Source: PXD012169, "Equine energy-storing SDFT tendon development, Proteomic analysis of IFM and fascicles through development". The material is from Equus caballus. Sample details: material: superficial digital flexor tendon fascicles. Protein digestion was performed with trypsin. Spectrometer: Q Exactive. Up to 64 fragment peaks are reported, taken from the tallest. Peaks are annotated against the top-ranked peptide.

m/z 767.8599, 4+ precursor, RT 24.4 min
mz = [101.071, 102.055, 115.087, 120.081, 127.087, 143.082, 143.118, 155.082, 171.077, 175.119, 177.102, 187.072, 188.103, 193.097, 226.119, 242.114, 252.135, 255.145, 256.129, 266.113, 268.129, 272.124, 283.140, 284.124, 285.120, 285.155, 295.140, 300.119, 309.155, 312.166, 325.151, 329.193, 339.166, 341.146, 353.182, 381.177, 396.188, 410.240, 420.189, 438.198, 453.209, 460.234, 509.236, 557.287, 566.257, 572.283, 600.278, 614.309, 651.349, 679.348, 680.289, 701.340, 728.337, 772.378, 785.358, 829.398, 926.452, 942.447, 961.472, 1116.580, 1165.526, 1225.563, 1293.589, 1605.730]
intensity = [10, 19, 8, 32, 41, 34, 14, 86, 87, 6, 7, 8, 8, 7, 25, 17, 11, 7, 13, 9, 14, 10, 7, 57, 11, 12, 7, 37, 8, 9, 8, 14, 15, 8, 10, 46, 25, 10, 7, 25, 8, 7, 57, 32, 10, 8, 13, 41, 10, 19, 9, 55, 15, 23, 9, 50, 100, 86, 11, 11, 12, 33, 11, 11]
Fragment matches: {"y1 +R": 175.119, "y3 +GP": 329.193, "y4 +M": 460.234, "y5 +P": 557.287, "y6 +G": 614.309, "y7 +S": 701.340, "y8 +A": 772.378, "y9 +G": 829.398, "y10 +P(ox)": 942.447, "y13 +PGE": 1225.563, "y17": 1605.730, "y2-NH3": 255.145, "y3-NH3": 312.166, "a2": 143.118, "internal P(ox)GA": 242.114, "internal GPP": 252.135, "internal PGE-H2O": 266.113, "internal P(ox)GP": 268.129, "internal GPQ": 283.140, "internal PGE": 284.124, "internal GEP(ox)": 300.119, "internal GPPG": 309.155, "internal GPP(ox)G": 325.151, "internal PP(ox)GA": 339.166, "internal GEPG": 341.146, "internal P(ox)GPP(ox)": 381.177, "internal P(ox)GPQ": 396.188, "internal P(ox)GPP(ox)G": 438.198, "internal P(ox)GPQG": 453.209, "internal P(ox)GPP(ox)GA": 509.236, "internal P(ox)GPQGF": 600.278, "Imm-Q": 101.071, "Imm-E": 102.055, "Imm-F": 120.081}
Best match: GLP(ox)GPP(ox)GAP(ox)GPQGFQGPPGEPGEP(ox)GASGPMGPR
Confidence: 0.30
Observed mass: 3067.410 Da